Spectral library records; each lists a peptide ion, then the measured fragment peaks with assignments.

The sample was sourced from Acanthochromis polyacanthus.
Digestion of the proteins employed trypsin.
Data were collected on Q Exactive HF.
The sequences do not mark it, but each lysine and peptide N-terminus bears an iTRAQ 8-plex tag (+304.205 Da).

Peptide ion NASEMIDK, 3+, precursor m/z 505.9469
102.055 271 E immonium
104.046 32
104.053 909 M immonium
129.103 37
130.049 43
136.076 36
139.086 121
141.066 38
141.092 46
141.103 47
143.100 303
145.110 249
147.108 182
149.116 141
157.096 45
160.088 37
161.111 100
163.097 62
166.102 33
172.116 35
183.113 41
188.110 50
199.072 204 int SE-H2O
201.183 589
203.183 56
205.190 239
213.123 50
215.120 31
217.082 41 int SE
217.137 203
219.193 554
221.194 64
223.201 197
229.118 49 int ID
233.132 32
305.209 161 cleaved tag
418.252 39
419.252 436 b1+
420.246 37
451.315 671 y1+
462.296 66 a2+
487.318 38
490.288 293 b2+
548.336 35 y2-H2O+
549.328 33 a3+
559.312 268 b3-H2O+
560.304 37 b3-NH3+
566.342 953 y2+
577.323 249 b3+
678.367 152 a4+
679.429 191 y3+
688.350 183 b4-H2O+
706.227 42
706.364 999 b4+
809.403 63
837.404 411 b5+
Confidence in the match: 0.99

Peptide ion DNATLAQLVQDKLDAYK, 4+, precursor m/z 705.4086
101.071 150 Q immonium
101.088 34
102.055 82
110.071 139
129.102 24
136.076 173 Y immonium
139.086 180
141.093 86
141.103 211
143.100 300
145.101 41
145.110 325
147.108 322
149.116 186
155.082 24
157.097 93
157.132 27
159.104 94
160.088 115
161.110 199
162.094 82
163.098 150
163.111 36
165.118 108
166.101 40
169.133 26
175.119 189
180.081 38
183.148 37
185.128 51
197.129 36
200.103 224
201.183 999
203.184 238
205.190 235
215.140 31
218.189 24
219.193 782
221.107 26
221.194 184
223.200 268
228.135 30
229.119 44
233.134 26
233.170 31
259.095 30
283.180 138
288.203 28
304.259 42
305.210 264 cleaved tag
312.205 42
313.188 81 int LAQ
320.220 24
322.237 132
323.222 104
344.685 40
394.257 32
401.222 92
404.279 25
410.230 49
418.296 48
419.242 27
420.237 185 b1+
425.262 29
445.749 33
451.316 487 y1+
522.350 31
534.283 138 b2+
542.792 28
567.284 33
577.322 35 a3+
593.397 28
605.317 243 b3+
614.381 199 y2+
623.310 41
666.412 86
669.710 29
680.381 30
685.419 246 y3+
687.347 65
687.480 39
687.723 106
688.350 512 b4-H2O+
689.363 124
707.372 42
765.482 30
775.448 31
786.458 84 y8-NH3++
800.441 207 y4+
819.447 378 b5+
844.491 32 y9++
890.486 222 b6+
912.420 38
913.539 39 y5+
1011.491 30
1018.546 356 b7+
1131.630 36 b8+
1284.717 31
Confidence in the match: 0.99

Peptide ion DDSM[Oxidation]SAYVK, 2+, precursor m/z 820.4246
129.102 17
136.076 84 Y immonium
139.086 117
141.092 104
141.104 134
143.100 268
145.100 58
145.111 249
147.108 264
149.116 117
156.085 14
157.098 27
159.104 64
160.088 122
161.111 104
162.095 57
163.098 157
163.111 29
165.118 64
166.102 49
175.119 55
188.110 72
188.151 24
200.181 17
201.183 999
203.184 249
205.190 265
213.924 15
213.946 14
215.122 15
219.194 605
221.195 193
223.201 150
229.119 14
233.132 17
248.151 15
305.211 189 cleaved tag
322.237 71
344.222 15
388.287 20
392.244 15 a1+
418.294 52
419.242 16
420.237 391 b1+
434.257 50
451.316 496 y1+
489.263 22
534.266 23
535.263 431 b2+
547.341 22
550.385 104 y2+
594.302 15 a3+
605.386 17
622.298 96 b3+
705.339 43
713.449 93 y3+
769.328 16 b4+
774.353 18
784.480 54 y4+
788.419 149 precursor-CH4SO++
792.365 27 b5-CH4SO+
803.477 25
829.363 17
835.410 29
845.392 23
856.361 30 b5+
863.402 91 b6-CH4SO+
871.508 29 y5+
909.385 25 b6-H2O+
927.392 49 b6+
998.471 18
1026.465 156 b7-CH4SO+
1041.578 63 y7-CH4SO+
1090.463 112 b7+
1105.585 28 y7+
1125.535 121 b8-CH4SO+
1142.558 26
1143.536 24
1156.606 44 y8-CH4SO+
1189.536 68 b8+
1253.607 22
1271.643 303
1317.646 24
1334.670 73
1335.674 156
1357.667 83
1421.672 21
1431.717 25
1495.765 29
Confidence in the match: 0.99

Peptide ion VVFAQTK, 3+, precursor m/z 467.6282
101.071 217 Q immonium
102.055 56
104.053 41
112.087 64
130.067 21
136.076 185
139.087 157
141.091 63
141.103 170
143.100 266
145.100 47
145.111 193
147.108 233
149.116 164
152.607 21
153.109 391
155.081 37
156.113 33
157.097 60
158.081 37
158.093 89
159.104 73
160.088 219
161.110 148
162.094 106
163.098 270
163.111 72
165.117 148
166.102 113
175.119 526
187.089 56
188.110 36
188.151 46
191.118 89
200.103 64
201.183 685
203.184 102
205.191 209
212.103 35
215.121 34
219.114 69
219.194 455
221.194 81
223.201 177
233.133 37
237.173 43
247.146 33
255.148 32
271.177 68
272.173 33
288.204 93
305.211 347 cleaved tag
322.237 40
323.219 45
362.232 159
376.238 23
376.289 105 a1+
379.258 53
388.289 32
395.202 54
403.280 43
404.279 999 b1+
412.878 32
418.296 83
419.250 101
420.238 181
430.845 199
433.268 36
448.862 132
450.316 54
451.317 476 y1+
461.298 21
475.360 64
502.344 54
503.348 854 b2+
514.372 170
533.323 125
534.345 36
548.333 52
550.383 21
552.365 334 y2+
622.428 82 a3+
629.402 173
630.397 57
645.387 60
646.408 158
650.416 372 b3+
662.407 31 y3-H2O+
663.402 84 y3-NH3+
680.421 38 y3+
715.416 34
720.332 40
721.456 71 b4+
751.455 39 y4+
759.488 37
785.494 64
787.489 41
789.504 95
790.496 48
793.508 80
Confidence in the match: 0.99

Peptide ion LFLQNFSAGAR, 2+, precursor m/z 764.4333
112.087 34 R-NH3 immonium
139.086 109
141.092 38
141.103 243
143.099 350
145.110 308
147.108 342
149.117 129
157.096 38
158.093 148 y1-NH3+
161.110 148
165.118 49
175.119 479 y1+
201.184 815
203.184 69
205.191 123
219.194 394
221.194 36
223.201 38
286.147 105 y3-NH3+
303.178 72 y3+
304.277 71
305.212 327 cleaved tag
319.184 39
347.180 61
357.191 42 y4-NH3+
374.213 68 y4+
390.300 199 a1+
417.286 40
418.295 999 b1+
461.246 66 y5+
537.373 130 a2+
565.366 279 b2+
608.314 63 y6+
650.457 48 a3+
678.450 72 b3+
722.354 149 y7+
806.515 119 b4+
850.415 242 y8+
963.502 258 y9+
1110.572 729 y10+
1223.652 923
1225.648 135
1309.666 154
1382.736 57
1383.736 154
1387.756 132
Confidence in the match: 0.99

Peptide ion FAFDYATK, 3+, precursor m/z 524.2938
102.055 17
129.102 14
136.076 999 Y immonium
139.087 95
141.092 19
141.102 61
143.100 138
145.099 17
145.110 127
147.108 82
149.117 101
157.097 22
160.088 17
161.110 75
163.098 24
165.117 19
166.101 23
173.092 16 int AT
175.119 18
188.150 14
191.118 27 int AF-CO
201.183 316
203.183 64
205.191 131
207.112 16 int YA-CO
215.121 14
219.113 46 int AF
219.194 249
221.193 51
223.201 108
235.108 20 int YA
251.102 67
255.144 16
263.102 92 int FD
288.203 15
305.210 132 cleaved tag
334.138 20 int AFD
404.281 46
418.295 25
424.285 52 a1+
428.852 24
451.316 336 y1+
452.276 272 b1+
481.206 17
495.321 24 a2+
508.338 20
552.362 218 y2+
562.344 17
605.389 52 y3-H2O+
623.398 65 y3+
642.387 18 a3+
670.378 50 b3+
743.315 48
768.446 17 y4-H2O+
784.419 15
785.411 348 b4+
787.410 20
903.428 15
948.474 28 b5+
Confidence in the match: 0.99